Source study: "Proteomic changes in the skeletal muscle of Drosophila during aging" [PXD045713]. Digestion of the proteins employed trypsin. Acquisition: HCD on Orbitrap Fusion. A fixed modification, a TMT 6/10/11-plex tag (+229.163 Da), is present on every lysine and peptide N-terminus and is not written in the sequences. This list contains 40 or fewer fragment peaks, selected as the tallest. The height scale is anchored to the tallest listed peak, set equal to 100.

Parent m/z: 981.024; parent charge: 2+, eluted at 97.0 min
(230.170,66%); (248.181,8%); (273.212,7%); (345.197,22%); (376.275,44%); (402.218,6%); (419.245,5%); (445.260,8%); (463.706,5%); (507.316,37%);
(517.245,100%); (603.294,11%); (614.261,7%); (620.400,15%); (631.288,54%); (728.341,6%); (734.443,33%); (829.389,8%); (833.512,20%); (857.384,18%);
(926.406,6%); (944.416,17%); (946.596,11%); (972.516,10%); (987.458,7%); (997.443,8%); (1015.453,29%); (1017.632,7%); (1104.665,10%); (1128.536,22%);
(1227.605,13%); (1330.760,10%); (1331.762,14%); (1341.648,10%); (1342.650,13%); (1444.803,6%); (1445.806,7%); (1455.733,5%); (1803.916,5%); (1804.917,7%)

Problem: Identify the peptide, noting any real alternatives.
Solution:
1) DGDNPESALVNIMK - 0.99

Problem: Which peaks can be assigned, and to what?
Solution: 230.170 intact tag, 345.197 b1, 376.275 y1, 402.218 b2, 507.316 y2, 517.245 b3, 603.294 a4, 614.261 b4-NH3, 620.400 y3, 631.288 b4, 728.341 b5, 734.443 y4, 829.389 a6, 833.512 y5, 857.384 b6, 926.406 b7-H2O, 944.416 b7, 946.596 y6, 972.516 parent-NH3++, 987.458 a8, 997.443 b8-H2O, 1015.453 b8, 1017.632 y7, 1104.665 y8, 1128.536 b9, 1227.605 b10, 1330.760 y10, 1331.762 y10 isotope, 1341.648 b11, 1342.650 b11 isotope, 1444.803 y11, 1445.806 y11 isotope

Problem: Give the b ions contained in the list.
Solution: b1, b2, b3, b4, b5, b6, b7, b8, b9, b10 and b11.

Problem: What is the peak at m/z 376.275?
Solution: The ion at m/z 376.275 is y1, corresponding to the last residue (K), charge 1+.

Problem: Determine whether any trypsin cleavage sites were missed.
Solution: Zero missed sites.